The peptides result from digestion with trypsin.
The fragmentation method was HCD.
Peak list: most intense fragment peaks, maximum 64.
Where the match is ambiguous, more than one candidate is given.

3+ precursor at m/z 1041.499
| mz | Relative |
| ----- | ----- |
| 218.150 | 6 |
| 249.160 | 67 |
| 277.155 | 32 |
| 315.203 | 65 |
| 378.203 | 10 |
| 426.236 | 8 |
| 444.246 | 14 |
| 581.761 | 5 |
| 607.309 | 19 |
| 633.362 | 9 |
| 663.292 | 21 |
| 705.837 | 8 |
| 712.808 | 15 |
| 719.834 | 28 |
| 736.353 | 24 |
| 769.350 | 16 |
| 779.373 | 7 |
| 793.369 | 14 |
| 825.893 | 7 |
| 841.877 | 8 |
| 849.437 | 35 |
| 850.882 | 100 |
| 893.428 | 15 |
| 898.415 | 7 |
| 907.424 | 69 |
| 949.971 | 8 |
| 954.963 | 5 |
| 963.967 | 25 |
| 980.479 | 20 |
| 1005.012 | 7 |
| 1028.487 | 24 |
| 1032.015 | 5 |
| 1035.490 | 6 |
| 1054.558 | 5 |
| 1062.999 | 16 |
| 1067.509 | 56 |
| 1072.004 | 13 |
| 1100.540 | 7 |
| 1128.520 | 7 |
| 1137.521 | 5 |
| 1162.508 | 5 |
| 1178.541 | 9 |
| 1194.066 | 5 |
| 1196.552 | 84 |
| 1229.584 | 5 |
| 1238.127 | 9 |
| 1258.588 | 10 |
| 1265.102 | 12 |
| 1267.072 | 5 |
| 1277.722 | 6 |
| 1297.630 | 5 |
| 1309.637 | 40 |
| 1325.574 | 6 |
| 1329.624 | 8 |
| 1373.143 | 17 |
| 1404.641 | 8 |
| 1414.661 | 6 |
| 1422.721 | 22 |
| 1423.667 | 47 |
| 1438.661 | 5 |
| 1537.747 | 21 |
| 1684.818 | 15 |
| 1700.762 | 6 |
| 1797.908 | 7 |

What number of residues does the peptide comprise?
It has 26 residues.

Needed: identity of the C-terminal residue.
K = lysine.

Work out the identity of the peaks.
850.882 = b14^2, 1196.552 = y10, 907.424 = b15^2, 249.160 = a2, 315.203 = y3, 1067.509 = y9, 1423.667 = y24^2, 1309.637 = y11, 849.437 = y7, 277.155 = b2, 719.834 = b12^2, 963.967 = b16^2, 1028.487 = b17^2, 736.353 = y6, 1422.721 = y12, 1537.747 = y13, 663.292 = b11^2, 980.479 = y8, 607.309 = y5, 1373.143 = y23^2, 1062.999 = b18-18^2, 1684.818 = y14, 793.369 = b13^2, 444.246 = y4, 1072.004 = b18^2, 1265.102 = y21^2, 1258.588 = b21^2, 378.203 = b3, 1178.541 = y10-18, 426.236 = y4-18, 1329.624 = y22^2, 841.877 = b14-18^2, 1404.641 = b23^2, 1100.540 = y18^2, 898.415 = b15-18^2, 1797.908 = y15, 1128.520 = b19-18^2, 1035.490 = prec-18^3, 1325.574 = b11, 1700.762 = b14, 1414.661 = y24-18^2, 218.150 = y2, 1229.584 = y20^2, 1438.661 = b12, 1194.066 = b20^2, 1032.015 = y17^2, 954.963 = b16-18^2, 1137.521 = b19^2

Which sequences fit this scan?
YLTSEAEEHHQLFDLIESMLEYEPAK (confident, 99%)

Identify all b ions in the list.
b2, b3, b11, b12, b13, b14, b15, b16, b17, b18, b19, b20, b21 and b23.

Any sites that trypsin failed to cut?
No missed cleavages.

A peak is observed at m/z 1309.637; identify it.
m/z 1309.637 is y11: the last 11 residues (IESMLEYEPAK), charge 1+.

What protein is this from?
Dual specificity protein kinase CLK2 (CLK2, P49760), residues 441 to 466.